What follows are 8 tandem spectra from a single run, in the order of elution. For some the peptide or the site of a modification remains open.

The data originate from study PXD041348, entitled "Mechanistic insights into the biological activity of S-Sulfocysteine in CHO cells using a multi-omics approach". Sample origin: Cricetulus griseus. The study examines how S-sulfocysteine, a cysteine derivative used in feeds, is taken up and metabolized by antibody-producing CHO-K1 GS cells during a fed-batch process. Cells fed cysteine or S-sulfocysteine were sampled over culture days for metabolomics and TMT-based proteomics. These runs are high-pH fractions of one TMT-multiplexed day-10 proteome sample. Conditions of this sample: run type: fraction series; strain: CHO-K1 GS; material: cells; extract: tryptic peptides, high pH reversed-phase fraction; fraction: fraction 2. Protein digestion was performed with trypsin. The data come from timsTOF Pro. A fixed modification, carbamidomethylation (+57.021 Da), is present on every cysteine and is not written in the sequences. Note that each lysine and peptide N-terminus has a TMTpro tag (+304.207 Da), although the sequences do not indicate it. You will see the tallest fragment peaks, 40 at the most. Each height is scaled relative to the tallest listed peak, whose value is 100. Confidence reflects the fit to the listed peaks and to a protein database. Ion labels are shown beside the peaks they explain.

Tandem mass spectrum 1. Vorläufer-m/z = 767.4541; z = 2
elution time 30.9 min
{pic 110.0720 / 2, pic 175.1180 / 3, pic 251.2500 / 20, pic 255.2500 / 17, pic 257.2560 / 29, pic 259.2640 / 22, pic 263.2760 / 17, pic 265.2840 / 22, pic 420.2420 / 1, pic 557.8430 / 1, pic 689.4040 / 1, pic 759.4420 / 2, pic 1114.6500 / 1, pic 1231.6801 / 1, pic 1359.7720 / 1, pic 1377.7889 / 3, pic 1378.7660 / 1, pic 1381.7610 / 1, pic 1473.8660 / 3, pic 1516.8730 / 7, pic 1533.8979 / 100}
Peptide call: not identified

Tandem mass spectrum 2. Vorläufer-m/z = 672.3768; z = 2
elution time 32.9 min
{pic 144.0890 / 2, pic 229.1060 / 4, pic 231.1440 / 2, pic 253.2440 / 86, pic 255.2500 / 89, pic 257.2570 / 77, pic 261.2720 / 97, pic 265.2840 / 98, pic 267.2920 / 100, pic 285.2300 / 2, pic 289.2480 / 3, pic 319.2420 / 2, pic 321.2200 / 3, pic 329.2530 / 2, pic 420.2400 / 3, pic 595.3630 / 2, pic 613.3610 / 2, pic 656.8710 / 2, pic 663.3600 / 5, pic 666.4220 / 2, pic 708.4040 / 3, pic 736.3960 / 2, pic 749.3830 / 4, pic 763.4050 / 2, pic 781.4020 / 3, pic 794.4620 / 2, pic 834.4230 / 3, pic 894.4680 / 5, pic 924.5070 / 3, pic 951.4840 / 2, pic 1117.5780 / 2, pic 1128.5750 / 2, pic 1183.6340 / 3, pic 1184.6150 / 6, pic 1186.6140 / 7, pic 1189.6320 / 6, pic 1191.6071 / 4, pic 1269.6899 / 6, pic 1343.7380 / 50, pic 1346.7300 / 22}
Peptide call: unknown

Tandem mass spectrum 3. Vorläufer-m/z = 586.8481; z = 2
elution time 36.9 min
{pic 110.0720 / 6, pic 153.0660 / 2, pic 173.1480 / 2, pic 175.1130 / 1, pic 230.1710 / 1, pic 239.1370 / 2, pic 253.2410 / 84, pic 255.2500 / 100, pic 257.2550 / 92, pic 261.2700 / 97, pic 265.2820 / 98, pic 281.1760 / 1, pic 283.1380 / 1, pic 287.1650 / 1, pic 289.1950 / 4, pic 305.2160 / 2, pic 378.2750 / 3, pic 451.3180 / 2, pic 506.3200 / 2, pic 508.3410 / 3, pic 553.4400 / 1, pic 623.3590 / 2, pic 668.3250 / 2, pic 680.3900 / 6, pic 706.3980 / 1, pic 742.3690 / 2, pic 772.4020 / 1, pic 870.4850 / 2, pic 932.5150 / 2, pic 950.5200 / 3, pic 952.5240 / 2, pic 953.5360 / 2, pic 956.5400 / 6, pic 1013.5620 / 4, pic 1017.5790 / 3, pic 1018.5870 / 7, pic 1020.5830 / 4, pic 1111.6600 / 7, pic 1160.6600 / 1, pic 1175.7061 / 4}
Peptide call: none found

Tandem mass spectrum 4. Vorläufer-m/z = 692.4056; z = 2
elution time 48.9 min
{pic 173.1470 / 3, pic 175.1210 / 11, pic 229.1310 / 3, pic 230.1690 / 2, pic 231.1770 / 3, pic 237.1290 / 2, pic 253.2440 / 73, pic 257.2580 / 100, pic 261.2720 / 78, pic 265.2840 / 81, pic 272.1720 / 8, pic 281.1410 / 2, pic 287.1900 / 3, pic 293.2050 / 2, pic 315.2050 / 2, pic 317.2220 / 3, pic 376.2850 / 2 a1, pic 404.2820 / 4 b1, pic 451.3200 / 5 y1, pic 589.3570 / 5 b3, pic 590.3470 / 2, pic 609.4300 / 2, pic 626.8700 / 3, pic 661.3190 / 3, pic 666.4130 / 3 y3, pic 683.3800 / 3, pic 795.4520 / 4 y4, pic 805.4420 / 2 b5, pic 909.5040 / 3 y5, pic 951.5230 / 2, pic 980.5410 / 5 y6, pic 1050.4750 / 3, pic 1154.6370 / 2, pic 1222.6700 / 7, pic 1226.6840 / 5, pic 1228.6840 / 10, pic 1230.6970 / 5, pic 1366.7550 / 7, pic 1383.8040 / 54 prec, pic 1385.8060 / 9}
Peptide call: VANESQK
Match confidence: 0.90
Theoretical neutral mass: 1382.8015 Da; Explained intensity: 16%; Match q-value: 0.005

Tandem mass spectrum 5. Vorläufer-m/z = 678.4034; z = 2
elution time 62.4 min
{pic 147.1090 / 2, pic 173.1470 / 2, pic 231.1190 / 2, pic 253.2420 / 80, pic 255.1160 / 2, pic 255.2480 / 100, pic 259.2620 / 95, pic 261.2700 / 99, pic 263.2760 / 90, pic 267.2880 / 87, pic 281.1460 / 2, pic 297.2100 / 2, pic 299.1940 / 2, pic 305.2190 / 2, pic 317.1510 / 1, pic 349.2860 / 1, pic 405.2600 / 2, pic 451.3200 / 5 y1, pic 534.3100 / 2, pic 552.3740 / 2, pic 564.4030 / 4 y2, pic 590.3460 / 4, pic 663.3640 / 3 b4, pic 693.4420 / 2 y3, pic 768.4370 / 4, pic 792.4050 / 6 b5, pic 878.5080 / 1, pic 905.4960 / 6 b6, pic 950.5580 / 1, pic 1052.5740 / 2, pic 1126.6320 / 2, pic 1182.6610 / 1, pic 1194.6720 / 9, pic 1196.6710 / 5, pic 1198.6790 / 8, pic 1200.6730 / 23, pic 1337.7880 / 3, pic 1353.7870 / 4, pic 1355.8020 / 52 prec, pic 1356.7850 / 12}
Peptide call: GTAEELK
Match confidence: 0.70
Alternative assignments: anything else, probability 0.30

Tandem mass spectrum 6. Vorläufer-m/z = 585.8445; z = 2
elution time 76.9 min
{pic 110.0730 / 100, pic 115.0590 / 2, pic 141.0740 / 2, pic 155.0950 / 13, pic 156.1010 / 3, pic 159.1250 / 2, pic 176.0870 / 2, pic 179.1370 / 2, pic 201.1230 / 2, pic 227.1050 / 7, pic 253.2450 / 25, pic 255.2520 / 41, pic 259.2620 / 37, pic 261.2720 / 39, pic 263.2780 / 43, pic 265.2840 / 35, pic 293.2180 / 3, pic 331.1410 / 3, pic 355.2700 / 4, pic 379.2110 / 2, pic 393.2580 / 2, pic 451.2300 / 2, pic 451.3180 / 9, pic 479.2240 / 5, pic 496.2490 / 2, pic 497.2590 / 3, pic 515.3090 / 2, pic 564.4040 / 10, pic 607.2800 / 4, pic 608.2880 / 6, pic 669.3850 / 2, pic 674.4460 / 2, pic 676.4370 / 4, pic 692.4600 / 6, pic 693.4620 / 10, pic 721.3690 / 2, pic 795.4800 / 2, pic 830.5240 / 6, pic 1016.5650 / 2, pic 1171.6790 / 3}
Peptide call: unidentified

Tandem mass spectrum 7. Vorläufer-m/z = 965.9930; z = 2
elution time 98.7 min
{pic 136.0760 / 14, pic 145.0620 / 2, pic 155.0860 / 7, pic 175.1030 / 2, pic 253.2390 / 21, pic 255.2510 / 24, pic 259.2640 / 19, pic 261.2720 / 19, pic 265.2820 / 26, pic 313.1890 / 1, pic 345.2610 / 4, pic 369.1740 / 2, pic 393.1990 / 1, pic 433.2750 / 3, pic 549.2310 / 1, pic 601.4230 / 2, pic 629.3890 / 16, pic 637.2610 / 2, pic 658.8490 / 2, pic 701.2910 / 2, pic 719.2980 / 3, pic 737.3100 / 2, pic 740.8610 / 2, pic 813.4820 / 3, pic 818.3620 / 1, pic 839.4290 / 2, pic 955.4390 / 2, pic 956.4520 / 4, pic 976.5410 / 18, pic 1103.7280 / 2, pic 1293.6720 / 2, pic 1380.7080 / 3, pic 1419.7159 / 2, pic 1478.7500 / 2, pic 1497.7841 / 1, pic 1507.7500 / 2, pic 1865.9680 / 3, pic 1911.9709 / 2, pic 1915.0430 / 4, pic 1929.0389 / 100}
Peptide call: unidentified

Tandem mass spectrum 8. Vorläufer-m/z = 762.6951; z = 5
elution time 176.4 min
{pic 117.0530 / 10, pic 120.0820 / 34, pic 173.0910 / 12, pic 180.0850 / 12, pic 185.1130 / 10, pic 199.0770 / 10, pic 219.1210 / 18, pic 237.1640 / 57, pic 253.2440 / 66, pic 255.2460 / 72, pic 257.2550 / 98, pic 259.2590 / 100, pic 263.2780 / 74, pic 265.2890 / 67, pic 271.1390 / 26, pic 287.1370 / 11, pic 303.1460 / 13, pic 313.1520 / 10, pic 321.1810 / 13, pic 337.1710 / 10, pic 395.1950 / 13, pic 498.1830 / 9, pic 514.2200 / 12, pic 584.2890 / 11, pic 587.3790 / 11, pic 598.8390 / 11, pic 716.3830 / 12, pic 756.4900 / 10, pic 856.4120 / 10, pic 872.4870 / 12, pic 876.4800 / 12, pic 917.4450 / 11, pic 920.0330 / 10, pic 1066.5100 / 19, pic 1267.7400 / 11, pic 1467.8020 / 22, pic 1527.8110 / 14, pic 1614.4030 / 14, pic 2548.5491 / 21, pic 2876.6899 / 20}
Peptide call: unidentified